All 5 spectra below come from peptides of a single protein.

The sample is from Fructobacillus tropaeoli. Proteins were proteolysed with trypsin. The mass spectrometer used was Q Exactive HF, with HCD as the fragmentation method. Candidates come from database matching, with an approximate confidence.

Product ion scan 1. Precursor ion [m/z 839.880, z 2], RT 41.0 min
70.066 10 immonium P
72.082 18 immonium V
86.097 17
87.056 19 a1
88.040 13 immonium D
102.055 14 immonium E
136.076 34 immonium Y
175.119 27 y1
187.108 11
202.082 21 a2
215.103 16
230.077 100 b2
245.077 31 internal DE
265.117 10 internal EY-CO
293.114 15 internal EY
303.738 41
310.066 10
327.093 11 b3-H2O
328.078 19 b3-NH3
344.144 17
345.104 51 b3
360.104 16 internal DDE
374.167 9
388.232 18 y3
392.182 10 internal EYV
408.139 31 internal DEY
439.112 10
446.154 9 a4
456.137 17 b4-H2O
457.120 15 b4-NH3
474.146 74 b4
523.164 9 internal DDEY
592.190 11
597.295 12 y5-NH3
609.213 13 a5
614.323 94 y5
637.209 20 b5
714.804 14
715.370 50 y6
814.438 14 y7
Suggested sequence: NDDEYVEVTPENVR - 99%

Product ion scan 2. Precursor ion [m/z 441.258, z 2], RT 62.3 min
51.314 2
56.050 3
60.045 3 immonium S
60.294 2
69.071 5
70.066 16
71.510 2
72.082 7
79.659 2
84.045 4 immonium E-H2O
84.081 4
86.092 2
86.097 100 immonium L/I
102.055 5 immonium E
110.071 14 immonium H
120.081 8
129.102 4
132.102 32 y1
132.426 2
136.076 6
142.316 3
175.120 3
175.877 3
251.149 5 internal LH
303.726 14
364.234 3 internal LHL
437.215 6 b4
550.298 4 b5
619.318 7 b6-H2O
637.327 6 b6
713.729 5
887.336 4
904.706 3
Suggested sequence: GELHLSIL - 95%

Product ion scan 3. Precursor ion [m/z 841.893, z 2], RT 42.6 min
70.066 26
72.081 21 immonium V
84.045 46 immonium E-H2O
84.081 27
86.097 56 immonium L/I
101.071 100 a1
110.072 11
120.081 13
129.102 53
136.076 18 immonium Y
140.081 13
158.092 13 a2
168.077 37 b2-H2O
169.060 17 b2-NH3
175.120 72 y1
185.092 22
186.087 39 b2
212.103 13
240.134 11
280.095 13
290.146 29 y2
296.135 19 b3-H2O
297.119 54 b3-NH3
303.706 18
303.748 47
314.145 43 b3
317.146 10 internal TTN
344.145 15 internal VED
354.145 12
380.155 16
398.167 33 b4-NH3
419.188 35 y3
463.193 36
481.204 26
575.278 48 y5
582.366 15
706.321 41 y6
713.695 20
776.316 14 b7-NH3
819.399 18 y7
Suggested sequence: QGQTTNYAIMGVEDR - 99%

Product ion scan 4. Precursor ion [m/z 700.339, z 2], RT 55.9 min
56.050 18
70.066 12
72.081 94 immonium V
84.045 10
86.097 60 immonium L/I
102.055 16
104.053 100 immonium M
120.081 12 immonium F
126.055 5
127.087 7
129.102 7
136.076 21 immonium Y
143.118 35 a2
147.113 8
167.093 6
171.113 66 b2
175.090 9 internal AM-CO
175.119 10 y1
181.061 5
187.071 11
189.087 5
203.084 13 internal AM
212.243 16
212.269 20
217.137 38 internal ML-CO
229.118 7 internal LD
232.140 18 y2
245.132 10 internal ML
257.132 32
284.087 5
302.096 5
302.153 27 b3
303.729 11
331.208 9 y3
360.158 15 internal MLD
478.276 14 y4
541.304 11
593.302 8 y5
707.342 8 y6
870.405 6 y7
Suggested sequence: VAMLDYNDFVGR - 99%

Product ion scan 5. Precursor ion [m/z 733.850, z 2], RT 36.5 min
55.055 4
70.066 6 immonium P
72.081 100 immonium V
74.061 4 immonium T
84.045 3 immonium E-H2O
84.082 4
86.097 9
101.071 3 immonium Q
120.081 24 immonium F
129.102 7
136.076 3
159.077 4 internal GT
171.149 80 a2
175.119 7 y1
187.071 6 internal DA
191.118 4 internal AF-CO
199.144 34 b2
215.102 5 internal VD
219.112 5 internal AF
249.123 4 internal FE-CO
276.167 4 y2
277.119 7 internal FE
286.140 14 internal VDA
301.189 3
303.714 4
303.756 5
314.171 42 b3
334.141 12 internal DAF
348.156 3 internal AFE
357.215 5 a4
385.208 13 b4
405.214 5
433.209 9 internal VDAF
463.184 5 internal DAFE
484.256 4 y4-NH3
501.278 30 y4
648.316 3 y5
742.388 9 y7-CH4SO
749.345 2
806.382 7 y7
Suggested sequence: VVDAFEGTM(ox)PQTR - 99%

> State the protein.
Large ribosomal subunit assembly factor BipA (bipA, A0A3F3H0F6).

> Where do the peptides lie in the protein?
VVDAFEGTMPQTR (103-115), VAMLDYNDFVGR (216-227), GELHLSIL (369-376), QGQTTNYAIMGVEDR (500-514), NDDEYVEVTPENVR (580-593).

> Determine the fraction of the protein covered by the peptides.
Coverage: 62 of 612 residues, 10%.